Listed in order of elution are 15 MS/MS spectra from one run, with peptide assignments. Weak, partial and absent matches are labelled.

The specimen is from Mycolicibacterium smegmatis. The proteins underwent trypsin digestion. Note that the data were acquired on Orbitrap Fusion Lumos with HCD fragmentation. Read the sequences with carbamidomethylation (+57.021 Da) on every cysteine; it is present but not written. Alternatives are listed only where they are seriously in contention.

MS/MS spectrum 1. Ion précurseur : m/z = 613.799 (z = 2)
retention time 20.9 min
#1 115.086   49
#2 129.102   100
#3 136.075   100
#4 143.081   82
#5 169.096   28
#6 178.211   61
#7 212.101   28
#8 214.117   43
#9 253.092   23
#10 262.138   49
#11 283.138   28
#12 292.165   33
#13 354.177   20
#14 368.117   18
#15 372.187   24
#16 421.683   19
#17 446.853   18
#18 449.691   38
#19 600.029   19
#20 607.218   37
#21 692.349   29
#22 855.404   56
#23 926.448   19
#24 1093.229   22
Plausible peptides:
- AAASAYKTLDES [90%]
Intensity explained: 51%
Neutral mass: 1225.583 Da
Explained peaks:
#1 115.086   49 = a2
#2 129.102   100 = unassigned
#3 136.075   100 = imm. Y
#4 143.081   82 = b2
#5 169.096   28 = unassigned
#6 178.211   61 = unassigned
#7 212.101   28 = unassigned
#8 214.117   43 = b3
#9 253.092   23 = unassigned
#10 262.138   49 = unassigned
#11 283.138   28 = b4-H2O
#12 292.165   33 = int(YK)
#13 354.177   20 = b5-H2O
#14 368.117   18 = unassigned
#15 372.187   24 = b5
#16 421.683   19 = unassigned
#17 446.853   18 = unassigned
#18 449.691   38 = unassigned
#19 600.029   19 = unassigned
#20 607.218   37 = unassigned
#21 692.349   29 = y6
#22 855.404   56 = y7
#23 926.448   19 = y8
#24 1093.229   22 = unassigned

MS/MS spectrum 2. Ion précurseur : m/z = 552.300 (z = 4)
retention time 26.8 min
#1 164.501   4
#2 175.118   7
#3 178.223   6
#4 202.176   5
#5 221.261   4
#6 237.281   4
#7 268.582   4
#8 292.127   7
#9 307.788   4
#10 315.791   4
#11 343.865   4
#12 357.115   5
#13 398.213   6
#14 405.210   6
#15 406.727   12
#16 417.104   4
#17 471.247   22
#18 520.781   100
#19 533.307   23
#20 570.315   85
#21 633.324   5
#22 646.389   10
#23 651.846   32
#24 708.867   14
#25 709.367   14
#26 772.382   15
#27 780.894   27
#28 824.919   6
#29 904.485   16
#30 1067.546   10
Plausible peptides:
- KIAGYLGSNYVVESSRGHIR [90%]
Intensity explained: 87%
Neutral mass: 2205.171 Da
Explained peaks:
#1 164.501   4 = unassigned
#2 175.118   7 = y1
#3 178.223   6 = unassigned
#4 202.176   5 = unassigned
#5 221.261   4 = unassigned
#6 237.281   4 = unassigned
#7 268.582   4 = unassigned
#8 292.127   7 = int(AGY)
#9 307.788   4 = unassigned
#10 315.791   4 = unassigned
#11 343.865   4 = unassigned
#12 357.115   5 = unassigned
#13 398.213   6 = y7-NH3++
#14 405.210   6 = int(IAGY)
#15 406.727   12 = y7++
#16 417.104   4 = unassigned
#17 471.247   22 = y8++
#18 520.781   100 = y9++
#19 533.307   23 = b5
#20 570.315   85 = y10++
#21 633.324   5 = unassigned
#22 646.389   10 = b6
#23 651.846   32 = y11++
#24 708.867   14 = y12++
#25 709.367   14 = y12++ iso1
#26 772.382   15 = y14-NH3++
#27 780.894   27 = y14++
#28 824.919   6 = unassigned
#29 904.485   16 = b9
#30 1067.546   10 = b10

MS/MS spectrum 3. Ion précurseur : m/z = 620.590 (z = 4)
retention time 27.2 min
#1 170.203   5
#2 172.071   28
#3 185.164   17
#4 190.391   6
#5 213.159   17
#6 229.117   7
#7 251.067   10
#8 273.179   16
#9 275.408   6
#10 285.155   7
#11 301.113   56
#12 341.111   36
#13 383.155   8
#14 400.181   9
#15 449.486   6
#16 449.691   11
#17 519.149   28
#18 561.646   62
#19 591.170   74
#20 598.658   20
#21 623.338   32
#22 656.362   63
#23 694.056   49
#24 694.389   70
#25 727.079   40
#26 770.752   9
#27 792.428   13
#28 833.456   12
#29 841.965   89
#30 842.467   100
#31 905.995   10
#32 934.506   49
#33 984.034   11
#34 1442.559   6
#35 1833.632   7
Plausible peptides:
- NGEVLVGQPAKNQAVTNVDRTIR [90%]
Intensity explained: 76%
Neutral mass: 2478.331 Da
Explained peaks:
#1 170.203   5 = unassigned
#2 172.071   28 = b2
#3 185.164   17 = int(VL-CO)
#4 190.391   6 = unassigned
#5 213.159   17 = int(VL)
#6 229.117   7 = int(EV)
#7 251.067   10 = unassigned
#8 273.179   16 = y4++
#9 275.408   6 = unassigned
#10 285.155   7 = int(VGQ)
#11 301.113   56 = b3
#12 341.111   36 = unassigned
#13 383.155   8 = b4-NH3
#14 400.181   9 = b4
#15 449.486   6 = unassigned
#16 449.691   11 = unassigned
#17 519.149   28 = unassigned
#18 561.646   62 = y15+++
#19 591.170   74 = unassigned
#20 598.658   20 = unassigned
#21 623.338   32 = y17+++
#22 656.362   63 = y18+++
#23 694.056   49 = y19+++
#24 694.389   70 = y19+++ iso1
#25 727.079   40 = y20+++
#26 770.752   9 = unassigned
#27 792.428   13 = unassigned
#28 833.456   12 = y15-NH3++
#29 841.965   89 = y15++
#30 842.467   100 = y15++ iso1
#31 905.995   10 = y16++
#32 934.506   49 = y17++
#33 984.034   11 = y18++
#34 1442.559   6 = unassigned
#35 1833.632   7 = unassigned

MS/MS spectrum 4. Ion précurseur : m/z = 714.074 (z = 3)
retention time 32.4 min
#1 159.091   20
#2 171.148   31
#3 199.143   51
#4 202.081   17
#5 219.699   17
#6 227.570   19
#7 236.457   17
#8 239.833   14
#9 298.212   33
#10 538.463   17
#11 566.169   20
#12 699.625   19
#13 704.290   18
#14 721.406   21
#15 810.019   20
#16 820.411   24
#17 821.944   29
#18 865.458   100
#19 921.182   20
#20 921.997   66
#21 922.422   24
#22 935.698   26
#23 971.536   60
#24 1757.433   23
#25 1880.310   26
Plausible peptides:
- VVVLSSNSTTTTPAVPARAIR [90%]
Intensity explained: 56%
Neutral mass: 2139.200 Da
Explained peaks:
#1 159.091   20 = unassigned
#2 171.148   31 = a2
#3 199.143   51 = b2
#4 202.081   17 = int(SN)
#5 219.699   17 = unassigned
#6 227.570   19 = unassigned
#7 236.457   17 = unassigned
#8 239.833   14 = unassigned
#9 298.212   33 = b3
#10 538.463   17 = unassigned
#11 566.169   20 = unassigned
#12 699.625   19 = unassigned
#13 704.290   18 = unassigned
#14 721.406   21 = y14++
#15 810.019   20 = unassigned
#16 820.411   24 = unassigned
#17 821.944   29 = y16++
#18 865.458   100 = y17++
#19 921.182   20 = unassigned
#20 921.997   66 = y18++
#21 922.422   24 = unassigned
#22 935.698   26 = unassigned
#23 971.536   60 = y19++
#24 1757.433   23 = unassigned
#25 1880.310   26 = unassigned

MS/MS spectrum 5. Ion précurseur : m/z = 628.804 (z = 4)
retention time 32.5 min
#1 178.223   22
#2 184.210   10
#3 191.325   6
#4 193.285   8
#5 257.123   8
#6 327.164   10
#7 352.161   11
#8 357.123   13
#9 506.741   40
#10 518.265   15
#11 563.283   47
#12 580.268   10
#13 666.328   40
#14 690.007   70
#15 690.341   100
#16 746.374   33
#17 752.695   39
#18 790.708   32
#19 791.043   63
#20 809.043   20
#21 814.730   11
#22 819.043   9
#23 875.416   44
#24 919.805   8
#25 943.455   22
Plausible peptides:
- AANGMASGRSQLGADIHEIDNAASR [90%]
Intensity explained: 77%
Neutral mass: 2511.187 Da
Explained peaks:
#1 178.223   22 = unassigned
#2 184.210   10 = unassigned
#3 191.325   6 = unassigned
#4 193.285   8 = unassigned
#5 257.123   8 = b3
#6 327.164   10 = unassigned
#7 352.161   11 = unassigned
#8 357.123   13 = unassigned
#9 506.741   40 = y9++
#10 518.265   15 = y5
#11 563.283   47 = y10++
#12 580.268   10 = unassigned
#13 666.328   40 = y19+++
#14 690.007   70 = y20+++
#15 690.341   100 = y20+++ iso1
#16 746.374   33 = y7
#17 752.695   39 = y22+++
#18 790.708   32 = y23+++
#19 791.043   63 = y23+++ iso1
#20 809.043   20 = unassigned
#21 814.730   11 = unassigned
#22 819.043   9 = unassigned
#23 875.416   44 = y8
#24 919.805   8 = unassigned
#25 943.455   22 = unassigned

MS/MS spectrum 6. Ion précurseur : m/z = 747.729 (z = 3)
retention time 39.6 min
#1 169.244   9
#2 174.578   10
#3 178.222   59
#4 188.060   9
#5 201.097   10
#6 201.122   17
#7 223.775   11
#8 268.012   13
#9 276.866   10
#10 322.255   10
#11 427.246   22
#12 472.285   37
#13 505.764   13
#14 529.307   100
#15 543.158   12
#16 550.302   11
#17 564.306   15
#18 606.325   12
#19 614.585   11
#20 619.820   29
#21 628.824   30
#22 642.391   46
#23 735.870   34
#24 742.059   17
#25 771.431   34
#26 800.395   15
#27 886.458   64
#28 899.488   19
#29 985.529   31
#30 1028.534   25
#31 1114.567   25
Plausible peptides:
- EGEKRTVVEVEVDEIGPSLR [90%]
Intensity explained: 70%
Neutral mass: 2240.165 Da
Explained peaks:
#1 169.244   9 = unassigned
#2 174.578   10 = unassigned
#3 178.222   59 = unassigned
#4 188.060   9 = unassigned
#5 201.097   10 = unassigned
#6 201.122   17 = int(TV)
#7 223.775   11 = unassigned
#8 268.012   13 = unassigned
#9 276.866   10 = unassigned
#10 322.255   10 = unassigned
#11 427.246   22 = unassigned
#12 472.285   37 = y4
#13 505.764   13 = b9-H2O++
#14 529.307   100 = y5
#15 543.158   12 = unassigned
#16 550.302   11 = unassigned
#17 564.306   15 = b10++
#18 606.325   12 = unassigned
#19 614.585   11 = unassigned
#20 619.820   29 = b11-H2O++
#21 628.824   30 = b11++
#22 642.391   46 = y6
#23 735.870   34 = b13++
#24 742.059   17 = unassigned
#25 771.431   34 = y7
#26 800.395   15 = b14++
#27 886.458   64 = y8
#28 899.488   19 = b8
#29 985.529   31 = y9
#30 1028.534   25 = b9
#31 1114.567   25 = y10

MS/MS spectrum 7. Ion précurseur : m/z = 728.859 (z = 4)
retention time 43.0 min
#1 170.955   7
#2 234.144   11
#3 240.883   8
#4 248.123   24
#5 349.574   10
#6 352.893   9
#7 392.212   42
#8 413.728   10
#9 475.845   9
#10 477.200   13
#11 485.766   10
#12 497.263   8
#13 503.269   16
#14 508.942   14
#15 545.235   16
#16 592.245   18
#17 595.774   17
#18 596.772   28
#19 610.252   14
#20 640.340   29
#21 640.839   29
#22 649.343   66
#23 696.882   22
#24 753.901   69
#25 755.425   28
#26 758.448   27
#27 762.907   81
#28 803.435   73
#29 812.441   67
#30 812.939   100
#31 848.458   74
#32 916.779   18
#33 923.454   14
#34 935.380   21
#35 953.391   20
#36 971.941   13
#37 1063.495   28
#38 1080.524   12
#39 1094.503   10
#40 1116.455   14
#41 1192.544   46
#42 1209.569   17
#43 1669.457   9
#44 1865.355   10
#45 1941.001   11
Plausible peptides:
- ESQHQLDDYTADAARLGAPDVRVGVTQ [90%]
Intensity explained: 32%
Neutral mass: 2911.407 Da
Explained peaks:
#1 170.955   7 = unassigned
#2 234.144   11 = unassigned
#3 240.883   8 = unassigned
#4 248.123   24 = y2
#5 349.574   10 = unassigned
#6 352.893   9 = unassigned
#7 392.212   42 = unassigned
#8 413.728   10 = unassigned
#9 475.845   9 = unassigned
#10 477.200   13 = b8++
#11 485.766   10 = y9++
#12 497.263   8 = unassigned
#13 503.269   16 = unassigned
#14 508.942   14 = unassigned
#15 545.235   16 = unassigned
#16 592.245   18 = b5-H2O
#17 595.774   17 = unassigned
#18 596.772   28 = unassigned
#19 610.252   14 = b5
#20 640.340   29 = unassigned
#21 640.839   29 = unassigned
#22 649.343   66 = unassigned
#23 696.882   22 = unassigned
#24 753.901   69 = unassigned
#25 755.425   28 = y15++
#26 758.448   27 = y7
#27 762.907   81 = unassigned
#28 803.435   73 = unassigned
#29 812.441   67 = unassigned
#30 812.939   100 = y16++
#31 848.458   74 = y17++
#32 916.779   18 = unassigned
#33 923.454   14 = unassigned
#34 935.380   21 = b8-H2O
#35 953.391   20 = b8
#36 971.941   13 = b18++
#37 1063.495   28 = unassigned
#38 1080.524   12 = unassigned
#39 1094.503   10 = unassigned
#40 1116.455   14 = b9
#41 1192.544   46 = unassigned
#42 1209.569   17 = unassigned
#43 1669.457   9 = unassigned
#44 1865.355   10 = unassigned
#45 1941.001   11 = unassigned

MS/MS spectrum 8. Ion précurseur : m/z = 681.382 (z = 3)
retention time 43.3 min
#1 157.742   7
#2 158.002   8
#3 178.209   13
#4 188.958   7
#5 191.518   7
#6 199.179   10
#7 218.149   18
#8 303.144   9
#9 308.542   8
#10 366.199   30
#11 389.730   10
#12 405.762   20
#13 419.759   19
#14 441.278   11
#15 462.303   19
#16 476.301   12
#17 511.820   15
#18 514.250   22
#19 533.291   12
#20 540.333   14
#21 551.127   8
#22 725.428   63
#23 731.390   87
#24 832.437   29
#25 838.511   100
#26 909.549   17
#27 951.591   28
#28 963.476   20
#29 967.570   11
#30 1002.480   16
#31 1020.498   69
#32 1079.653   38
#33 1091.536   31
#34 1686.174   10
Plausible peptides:
- LTGRSPILLAGMTPTTVDAK [90%]
Intensity explained: 78%
Neutral mass: 2041.124 Da
Explained peaks:
#1 157.742   7 = unassigned
#2 158.002   8 = unassigned
#3 178.209   13 = unassigned
#4 188.958   7 = unassigned
#5 191.518   7 = unassigned
#6 199.179   10 = unassigned
#7 218.149   18 = y2
#8 303.144   9 = unassigned
#9 308.542   8 = unassigned
#10 366.199   30 = y7++
#11 389.730   10 = unassigned
#12 405.762   20 = unassigned
#13 419.759   19 = b8++
#14 441.278   11 = unassigned
#15 462.303   19 = unassigned
#16 476.301   12 = b9++
#17 511.820   15 = b10++
#18 514.250   22 = int(PTTVD)
#19 533.291   12 = y5
#20 540.333   14 = b11++
#21 551.127   8 = unassigned
#22 725.428   63 = b7
#23 731.390   87 = y7
#24 832.437   29 = y8
#25 838.511   100 = b8
#26 909.549   17 = unassigned
#27 951.591   28 = b9
#28 963.476   20 = y9
#29 967.570   11 = unassigned
#30 1002.480   16 = y10-H2O
#31 1020.498   69 = y10
#32 1079.653   38 = b11
#33 1091.536   31 = y11
#34 1686.174   10 = unassigned

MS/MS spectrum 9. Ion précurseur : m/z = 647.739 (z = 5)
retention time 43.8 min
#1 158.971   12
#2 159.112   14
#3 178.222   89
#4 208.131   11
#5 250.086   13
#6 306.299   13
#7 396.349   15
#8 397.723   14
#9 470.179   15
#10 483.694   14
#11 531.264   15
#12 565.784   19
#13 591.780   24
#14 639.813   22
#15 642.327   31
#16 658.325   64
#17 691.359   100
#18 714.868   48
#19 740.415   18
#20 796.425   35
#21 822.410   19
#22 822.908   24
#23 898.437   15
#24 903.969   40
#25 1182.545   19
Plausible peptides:
- GAIDERRADQLGVPLSQLGQFSGHGAQLSAR [60%]
- something unlisted [40%]
Neutral mass: 3233.659 Da
Explained peaks:
#1 158.971   12 = unassigned
#2 159.112   14 = unassigned
#3 178.222   89 = unassigned
#4 208.131   11 = unassigned
#5 250.086   13 = unassigned
#6 306.299   13 = unassigned
#7 396.349   15 = unassigned
#8 397.723   14 = unassigned
#9 470.179   15 = unassigned
#10 483.694   14 = unassigned
#11 531.264   15 = unassigned
#12 565.784   19 = y11++
#13 591.780   24 = unassigned
#14 639.813   22 = unassigned
#15 642.327   31 = unassigned
#16 658.325   64 = y13++
#17 691.359   100 = b13++
#18 714.868   48 = y14++
#19 740.415   18 = unassigned
#20 796.425   35 = b15++
#21 822.410   19 = y16++
#22 822.908   24 = y16++ iso1
#23 898.437   15 = unassigned
#24 903.969   40 = b17++
#25 1182.545   19 = unassigned

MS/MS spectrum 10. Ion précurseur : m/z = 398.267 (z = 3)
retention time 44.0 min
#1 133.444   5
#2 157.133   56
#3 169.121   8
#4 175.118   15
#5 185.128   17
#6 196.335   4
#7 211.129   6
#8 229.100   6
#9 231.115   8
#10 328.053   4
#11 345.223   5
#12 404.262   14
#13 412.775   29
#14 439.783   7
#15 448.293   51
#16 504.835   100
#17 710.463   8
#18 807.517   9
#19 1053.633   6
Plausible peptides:
- ALIAPLRIGLR [99%]
Intensity explained: 87%
Neutral mass: 1191.779 Da
Explained peaks:
#1 133.444   5 = unassigned
#2 157.133   56 = a2
#3 169.121   8 = unassigned
#4 175.118   15 = y1
#5 185.128   17 = b2
#6 196.335   4 = unassigned
#7 211.129   6 = unassigned
#8 229.100   6 = unassigned
#9 231.115   8 = unassigned
#10 328.053   4 = unassigned
#11 345.223   5 = y3
#12 404.262   14 = y7-NH3++
#13 412.775   29 = y7++
#14 439.783   7 = y8-NH3++
#15 448.293   51 = y8++
#16 504.835   100 = y9++
#17 710.463   8 = y6-NH3
#18 807.517   9 = y7-NH3
#19 1053.633   6 = unassigned

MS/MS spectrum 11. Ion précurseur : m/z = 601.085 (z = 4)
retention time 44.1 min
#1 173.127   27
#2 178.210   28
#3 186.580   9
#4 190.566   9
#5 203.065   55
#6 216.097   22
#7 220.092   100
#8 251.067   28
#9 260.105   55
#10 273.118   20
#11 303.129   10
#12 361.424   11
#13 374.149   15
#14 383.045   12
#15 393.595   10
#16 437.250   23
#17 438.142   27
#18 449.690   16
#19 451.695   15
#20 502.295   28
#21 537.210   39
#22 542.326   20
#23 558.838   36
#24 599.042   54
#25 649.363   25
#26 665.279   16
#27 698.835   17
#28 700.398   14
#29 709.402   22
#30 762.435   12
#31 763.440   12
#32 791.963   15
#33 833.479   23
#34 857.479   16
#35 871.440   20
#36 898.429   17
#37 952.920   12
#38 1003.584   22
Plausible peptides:
- KHIYTNGGIETALGLALSASKTR [90%]
Intensity explained: 23%
Neutral mass: 2400.311 Da
Explained peaks:
#1 173.127   27 = unassigned
#2 178.210   28 = unassigned
#3 186.580   9 = unassigned
#4 190.566   9 = unassigned
#5 203.065   55 = unassigned
#6 216.097   22 = unassigned
#7 220.092   100 = unassigned
#8 251.067   28 = unassigned
#9 260.105   55 = unassigned
#10 273.118   20 = int(TNG)
#11 303.129   10 = unassigned
#12 361.424   11 = unassigned
#13 374.149   15 = unassigned
#14 383.045   12 = unassigned
#15 393.595   10 = unassigned
#16 437.250   23 = unassigned
#17 438.142   27 = unassigned
#18 449.690   16 = unassigned
#19 451.695   15 = unassigned
#20 502.295   28 = y10++
#21 537.210   39 = unassigned
#22 542.326   20 = unassigned
#23 558.838   36 = y11++
#24 599.042   54 = unassigned
#25 649.363   25 = y6
#26 665.279   16 = unassigned
#27 698.835   17 = unassigned
#28 700.398   14 = y14-H2O++
#29 709.402   22 = y14++
#30 762.435   12 = unassigned
#31 763.440   12 = unassigned
#32 791.963   15 = unassigned
#33 833.479   23 = y8
#34 857.479   16 = unassigned
#35 871.440   20 = b8
#36 898.429   17 = unassigned
#37 952.920   12 = unassigned
#38 1003.584   22 = y10

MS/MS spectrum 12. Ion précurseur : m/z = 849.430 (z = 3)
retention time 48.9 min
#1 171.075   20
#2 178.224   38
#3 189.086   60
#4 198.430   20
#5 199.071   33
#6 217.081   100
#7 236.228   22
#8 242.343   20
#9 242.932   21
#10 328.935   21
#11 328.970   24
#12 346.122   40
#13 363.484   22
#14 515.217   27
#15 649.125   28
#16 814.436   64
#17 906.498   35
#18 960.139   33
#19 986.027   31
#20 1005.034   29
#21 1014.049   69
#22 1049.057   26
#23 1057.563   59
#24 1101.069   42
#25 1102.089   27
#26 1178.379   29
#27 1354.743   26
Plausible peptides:
- SEESSGGTLASDAQLAALREKLAGNA [60%]
- something unlisted [40%]
Neutral mass: 2545.268 Da
Explained peaks:
#1 171.075   20 = unassigned
#2 178.224   38 = unassigned
#3 189.086   60 = a2
#4 198.430   20 = unassigned
#5 199.071   33 = b2-H2O
#6 217.081   100 = b2
#7 236.228   22 = unassigned
#8 242.343   20 = unassigned
#9 242.932   21 = unassigned
#10 328.935   21 = unassigned
#11 328.970   24 = unassigned
#12 346.122   40 = b3
#13 363.484   22 = unassigned
#14 515.217   27 = unassigned
#15 649.125   28 = unassigned
#16 814.436   64 = y16++
#17 906.498   35 = y18++
#18 960.139   33 = unassigned
#19 986.027   31 = unassigned
#20 1005.034   29 = y21-H2O++
#21 1014.049   69 = y21++
#22 1049.057   26 = unassigned
#23 1057.563   59 = y22++
#24 1101.069   42 = y23++
#25 1102.089   27 = unassigned
#26 1178.379   29 = unassigned
#27 1354.743   26 = unassigned

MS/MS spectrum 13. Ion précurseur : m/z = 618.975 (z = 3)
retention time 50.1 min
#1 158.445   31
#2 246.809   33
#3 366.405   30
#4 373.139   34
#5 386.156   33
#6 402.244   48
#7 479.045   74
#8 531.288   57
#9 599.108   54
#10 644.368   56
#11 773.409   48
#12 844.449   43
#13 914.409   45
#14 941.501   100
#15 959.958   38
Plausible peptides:
- FGWDTHGLPAELEVQR [90%]
Intensity explained: 55%
Neutral mass: 1853.903 Da
Explained peaks:
#1 158.445   31 = unassigned
#2 246.809   33 = unassigned
#3 366.405   30 = unassigned
#4 373.139   34 = unassigned
#5 386.156   33 = unassigned
#6 402.244   48 = y3
#7 479.045   74 = unassigned
#8 531.288   57 = y4
#9 599.108   54 = unassigned
#10 644.368   56 = y5
#11 773.409   48 = y6
#12 844.449   43 = y7
#13 914.409   45 = b8
#14 941.501   100 = y8
#15 959.958   38 = unassigned

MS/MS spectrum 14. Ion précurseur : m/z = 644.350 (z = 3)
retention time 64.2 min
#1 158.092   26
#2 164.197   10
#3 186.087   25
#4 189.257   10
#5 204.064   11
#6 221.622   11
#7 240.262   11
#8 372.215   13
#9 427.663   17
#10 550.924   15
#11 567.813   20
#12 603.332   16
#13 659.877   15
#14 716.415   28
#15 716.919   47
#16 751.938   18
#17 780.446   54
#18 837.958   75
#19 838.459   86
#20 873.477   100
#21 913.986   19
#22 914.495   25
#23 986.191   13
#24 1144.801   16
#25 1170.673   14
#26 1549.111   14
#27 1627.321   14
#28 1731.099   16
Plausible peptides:
- NAADGALLATLEERFAIR [90%]
Intensity explained: 69%
Neutral mass: 1930.028 Da
Explained peaks:
#1 158.092   26 = a2
#2 164.197   10 = unassigned
#3 186.087   25 = b2
#4 189.257   10 = unassigned
#5 204.064   11 = unassigned
#6 221.622   11 = unassigned
#7 240.262   11 = unassigned
#8 372.215   13 = unassigned
#9 427.663   17 = unassigned
#10 550.924   15 = unassigned
#11 567.813   20 = y9++
#12 603.332   16 = y10++
#13 659.877   15 = y11++
#14 716.415   28 = y12++
#15 716.919   47 = y12++ iso1
#16 751.938   18 = y13++
#17 780.446   54 = y14++
#18 837.958   75 = y15++
#19 838.459   86 = y15++ iso1
#20 873.477   100 = y16++
#21 913.986   19 = unassigned
#22 914.495   25 = unassigned
#23 986.191   13 = unassigned
#24 1144.801   16 = unassigned
#25 1170.673   14 = unassigned
#26 1549.111   14 = unassigned
#27 1627.321   14 = unassigned
#28 1731.099   16 = unassigned

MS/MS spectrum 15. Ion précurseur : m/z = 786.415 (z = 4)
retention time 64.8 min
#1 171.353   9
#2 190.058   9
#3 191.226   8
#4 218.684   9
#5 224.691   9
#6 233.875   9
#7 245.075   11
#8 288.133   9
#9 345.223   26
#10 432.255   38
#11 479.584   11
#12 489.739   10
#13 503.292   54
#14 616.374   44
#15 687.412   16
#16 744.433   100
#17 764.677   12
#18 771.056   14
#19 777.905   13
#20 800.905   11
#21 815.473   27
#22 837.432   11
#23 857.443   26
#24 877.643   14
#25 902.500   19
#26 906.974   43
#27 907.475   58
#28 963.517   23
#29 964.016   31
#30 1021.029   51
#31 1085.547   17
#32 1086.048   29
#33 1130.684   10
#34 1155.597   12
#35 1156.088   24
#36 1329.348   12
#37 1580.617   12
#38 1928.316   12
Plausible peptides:
- DFDSLGQLKRPDEVLVLDEASAGALASGLR [90%]
Intensity explained: 73%
Neutral mass: 3141.631 Da
Explained peaks:
#1 171.353   9 = unassigned
#2 190.058   9 = unassigned
#3 191.226   8 = unassigned
#4 218.684   9 = unassigned
#5 224.691   9 = unassigned
#6 233.875   9 = unassigned
#7 245.075   11 = int(DE)
#8 288.133   9 = unassigned
#9 345.223   26 = y3
#10 432.255   38 = y4
#11 479.584   11 = unassigned
#12 489.739   10 = unassigned
#13 503.292   54 = y5
#14 616.374   44 = y6
#15 687.412   16 = y7
#16 744.433   100 = y8
#17 764.677   12 = unassigned
#18 771.056   14 = unassigned
#19 777.905   13 = unassigned
#20 800.905   11 = b14++
#21 815.473   27 = y9
#22 837.432   11 = unassigned
#23 857.443   26 = b15++
#24 877.643   14 = unassigned
#25 902.500   19 = y10
#26 906.974   43 = b16++
#27 907.475   58 = b16++ iso1
#28 963.517   23 = b17++
#29 964.016   31 = b17++ iso1
#30 1021.029   51 = b18++
#31 1085.547   17 = b19++
#32 1086.048   29 = b19++ iso1
#33 1130.684   10 = unassigned
#34 1155.597   12 = unassigned
#35 1156.088   24 = unassigned
#36 1329.348   12 = unassigned
#37 1580.617   12 = unassigned
#38 1928.316   12 = unassigned